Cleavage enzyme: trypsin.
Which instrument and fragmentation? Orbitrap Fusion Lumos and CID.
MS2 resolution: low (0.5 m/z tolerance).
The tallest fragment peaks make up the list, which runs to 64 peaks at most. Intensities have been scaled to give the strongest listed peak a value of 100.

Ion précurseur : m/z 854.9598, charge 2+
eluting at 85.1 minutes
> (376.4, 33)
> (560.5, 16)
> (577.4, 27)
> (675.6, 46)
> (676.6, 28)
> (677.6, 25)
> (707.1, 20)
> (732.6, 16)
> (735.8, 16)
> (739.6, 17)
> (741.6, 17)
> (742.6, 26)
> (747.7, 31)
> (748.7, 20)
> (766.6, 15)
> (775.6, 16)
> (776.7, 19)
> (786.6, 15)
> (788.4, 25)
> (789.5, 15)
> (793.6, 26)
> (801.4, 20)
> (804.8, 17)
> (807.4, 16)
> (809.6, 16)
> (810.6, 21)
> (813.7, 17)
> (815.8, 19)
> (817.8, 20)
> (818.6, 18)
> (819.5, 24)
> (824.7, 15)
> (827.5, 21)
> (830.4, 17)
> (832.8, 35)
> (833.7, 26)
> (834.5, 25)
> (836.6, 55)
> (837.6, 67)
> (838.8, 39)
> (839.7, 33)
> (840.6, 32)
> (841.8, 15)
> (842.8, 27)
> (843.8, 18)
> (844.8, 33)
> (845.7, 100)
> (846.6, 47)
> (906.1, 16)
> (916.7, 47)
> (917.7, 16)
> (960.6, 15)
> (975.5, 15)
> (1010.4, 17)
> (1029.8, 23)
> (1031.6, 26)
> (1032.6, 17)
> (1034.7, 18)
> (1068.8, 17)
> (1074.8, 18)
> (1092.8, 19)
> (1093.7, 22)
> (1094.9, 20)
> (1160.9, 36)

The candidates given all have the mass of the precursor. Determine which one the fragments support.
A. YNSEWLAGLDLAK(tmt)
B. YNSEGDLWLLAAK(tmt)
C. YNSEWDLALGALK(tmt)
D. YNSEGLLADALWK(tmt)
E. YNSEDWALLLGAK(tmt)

Choice A (YNSEWLAGLDLAK(tmt)). Matches (b and y ions) = 9 for A, 1 for B, 5 for C, 3 for D and 3 for E.

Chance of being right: 0.99
Ions assigned: 376.4: y(1) | 560.5: y(3) | 675.6: y(4) | 793.6: b(6) | 845.7: y(6) | 916.7: y(7) | 917.7: y(7) M+1 | 1029.8: y(8) | 1034.7: b(9)